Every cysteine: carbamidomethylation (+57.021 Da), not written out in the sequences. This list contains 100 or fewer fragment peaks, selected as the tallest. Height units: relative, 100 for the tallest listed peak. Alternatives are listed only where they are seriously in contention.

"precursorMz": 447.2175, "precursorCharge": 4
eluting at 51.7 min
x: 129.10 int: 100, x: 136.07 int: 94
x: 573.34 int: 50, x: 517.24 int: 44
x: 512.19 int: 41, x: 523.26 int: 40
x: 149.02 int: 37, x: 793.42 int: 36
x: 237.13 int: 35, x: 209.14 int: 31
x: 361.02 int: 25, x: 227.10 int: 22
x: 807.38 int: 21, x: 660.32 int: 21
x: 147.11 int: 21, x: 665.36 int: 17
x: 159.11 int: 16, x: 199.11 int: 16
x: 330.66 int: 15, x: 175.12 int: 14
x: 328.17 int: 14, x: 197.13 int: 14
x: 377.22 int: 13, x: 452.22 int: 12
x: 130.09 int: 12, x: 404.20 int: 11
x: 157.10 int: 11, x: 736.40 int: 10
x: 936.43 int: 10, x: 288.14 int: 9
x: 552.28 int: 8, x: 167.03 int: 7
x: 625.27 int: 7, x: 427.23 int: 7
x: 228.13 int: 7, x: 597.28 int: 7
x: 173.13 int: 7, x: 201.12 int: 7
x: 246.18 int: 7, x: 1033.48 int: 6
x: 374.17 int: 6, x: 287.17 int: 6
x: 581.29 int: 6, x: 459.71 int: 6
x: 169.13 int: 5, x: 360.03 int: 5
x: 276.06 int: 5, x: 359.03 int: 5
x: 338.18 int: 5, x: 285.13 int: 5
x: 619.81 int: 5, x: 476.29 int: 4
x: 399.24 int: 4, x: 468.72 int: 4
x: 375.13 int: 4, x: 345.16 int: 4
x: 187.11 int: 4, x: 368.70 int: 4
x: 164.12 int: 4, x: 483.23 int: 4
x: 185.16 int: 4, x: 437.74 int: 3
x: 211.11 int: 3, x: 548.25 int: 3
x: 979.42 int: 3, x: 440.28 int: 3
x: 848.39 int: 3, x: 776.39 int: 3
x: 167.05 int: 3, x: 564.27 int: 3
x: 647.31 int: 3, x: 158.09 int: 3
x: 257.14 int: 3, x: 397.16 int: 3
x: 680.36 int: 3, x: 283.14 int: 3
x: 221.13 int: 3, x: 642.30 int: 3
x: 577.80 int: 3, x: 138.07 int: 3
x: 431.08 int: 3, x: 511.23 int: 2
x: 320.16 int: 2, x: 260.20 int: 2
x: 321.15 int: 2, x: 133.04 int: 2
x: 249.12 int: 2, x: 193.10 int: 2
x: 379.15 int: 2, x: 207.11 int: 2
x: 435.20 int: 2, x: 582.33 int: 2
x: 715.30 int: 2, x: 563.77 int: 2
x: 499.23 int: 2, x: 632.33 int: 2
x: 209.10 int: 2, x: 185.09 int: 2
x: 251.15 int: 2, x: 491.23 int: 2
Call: HVCDIKPEFHANYR
Posterior probability: 99%
Calculated mass: 1784.8417 Da | Matched intensity: 48% | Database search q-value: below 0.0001 | Protein match: V-type proton ATPase subunit G (ATP6V1G1, A0A671W205) | Precursor neutral mass: 1784.841 Da | Stretches of unproven order: H1-V2
Labelled peaks: y1 +R 175.12 | y2 +Y 338.18 | y3 +N 452.22 | y4 +A 523.26 | y5 +H 660.32 | y5²⁺ 330.66 | y6 +F 807.38 | y6²⁺ 404.20 | y7 +E 936.43 | y7²⁺ 468.72 | y8 +P 1033.48 | y8²⁺ 517.24 | y8³⁺ 345.16 | y9²⁺ +K 581.29 | b2 +HV 237.13 | b3 +C 397.16 | b4 +D 512.19 | b5 +I 625.27 | b9²⁺ 563.77 | y1-NH3 158.09 | y2-NH3 321.15 | y3-NH3 435.20 | y7-H2O²⁺ 459.71 | b3-H2O 379.15 | a2 209.14 | a5 597.28 | internal PE-CO 199.11 | internal HA 209.10 | internal PE 227.10 | internal FH-CO 257.14 | internal CD 276.06 | internal FH 285.13 | internal PEF 374.17 | internal VCD 375.13 | internal PEFH 511.23 | immonium C(cam) 133.04 | immonium Y 136.07 | b9²⁺ isotope 564.27

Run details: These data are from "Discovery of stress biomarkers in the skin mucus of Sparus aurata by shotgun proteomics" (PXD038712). Biological source: Sparus aurata. Conditions of this sample: material: skin mucus; treatment: hypoxia. Proteolysis was carried out with trypsin. Spectra were acquired on Q Exactive.